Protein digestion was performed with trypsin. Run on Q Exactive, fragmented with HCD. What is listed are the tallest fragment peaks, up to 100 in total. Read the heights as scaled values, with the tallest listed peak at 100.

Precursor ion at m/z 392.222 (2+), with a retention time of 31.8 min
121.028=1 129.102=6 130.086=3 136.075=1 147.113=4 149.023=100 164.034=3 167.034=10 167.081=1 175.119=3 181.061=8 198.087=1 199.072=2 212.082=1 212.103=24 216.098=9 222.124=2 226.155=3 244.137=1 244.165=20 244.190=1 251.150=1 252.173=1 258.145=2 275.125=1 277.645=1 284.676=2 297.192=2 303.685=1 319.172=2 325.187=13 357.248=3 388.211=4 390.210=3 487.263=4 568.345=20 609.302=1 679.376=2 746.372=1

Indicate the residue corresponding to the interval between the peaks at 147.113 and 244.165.
Gap 97.052: proline (P), residue mass 97.053.

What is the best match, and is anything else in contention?
SQPNIPK
Confidence: 95%

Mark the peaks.
244.165 = y2+, 568.345 = y5+, 325.187 = int(PNI), 216.098 = b2+, 129.102 = y1-H2O+, 147.113 = y1+, 130.086 = y1-NH3+, 357.248 = y3+, 226.155 = y2-H2O+, 199.072 = b2-NH3+, 284.676 = y5++, 679.376 = y6-NH3+, 198.087 = b2-H2O+

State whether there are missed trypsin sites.
No.

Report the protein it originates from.
7-dehydrocholesterol reductase (DHCR7, Q9UBM7), residues 5 to 11.